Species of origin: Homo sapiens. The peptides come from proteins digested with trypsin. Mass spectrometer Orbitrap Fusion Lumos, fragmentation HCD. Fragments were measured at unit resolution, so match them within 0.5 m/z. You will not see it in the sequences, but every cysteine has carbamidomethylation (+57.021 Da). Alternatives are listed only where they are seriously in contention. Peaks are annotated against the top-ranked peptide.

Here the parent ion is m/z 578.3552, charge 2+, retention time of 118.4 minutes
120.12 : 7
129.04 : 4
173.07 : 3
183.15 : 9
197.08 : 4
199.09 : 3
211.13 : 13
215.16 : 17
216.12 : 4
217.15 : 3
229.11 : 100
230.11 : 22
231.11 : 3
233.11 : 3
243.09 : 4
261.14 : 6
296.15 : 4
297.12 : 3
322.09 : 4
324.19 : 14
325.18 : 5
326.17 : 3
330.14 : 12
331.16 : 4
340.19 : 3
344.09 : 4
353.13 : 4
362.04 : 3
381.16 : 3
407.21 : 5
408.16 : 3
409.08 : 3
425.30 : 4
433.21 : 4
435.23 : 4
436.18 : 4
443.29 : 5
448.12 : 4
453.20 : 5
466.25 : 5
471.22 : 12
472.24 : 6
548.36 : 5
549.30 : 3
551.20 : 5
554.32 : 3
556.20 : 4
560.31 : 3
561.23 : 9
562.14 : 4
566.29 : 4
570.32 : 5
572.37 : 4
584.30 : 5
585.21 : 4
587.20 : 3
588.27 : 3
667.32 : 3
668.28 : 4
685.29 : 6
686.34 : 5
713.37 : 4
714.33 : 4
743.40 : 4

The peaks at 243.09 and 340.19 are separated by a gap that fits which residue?
Observed 97.10, residue mass 97.05, matched to proline (P).

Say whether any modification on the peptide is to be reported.
Negative.

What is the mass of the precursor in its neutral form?
It comes to 1154.696 Da, via (m/z − 1.00728) × 2.

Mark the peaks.
229.11 (y2+ +PL), 330.14 (y3+ +T), 443.29 (y4+ +I), 243.09 (b2+ +EL), 340.19 (b3+ +P), 453.20 (b4+ +L), 566.29 (b5+ +I), 713.37 (b6+ +F), 211.13 (y2-H2O+), 572.37 (y5-H2O+), 322.09 (b3-H2O+), 435.23 (b4-H2O+), 548.36 (b5-H2O+), 215.16 (a2+), 120.12 (immonium F)

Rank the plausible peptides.
ELPLIFITPL - 99%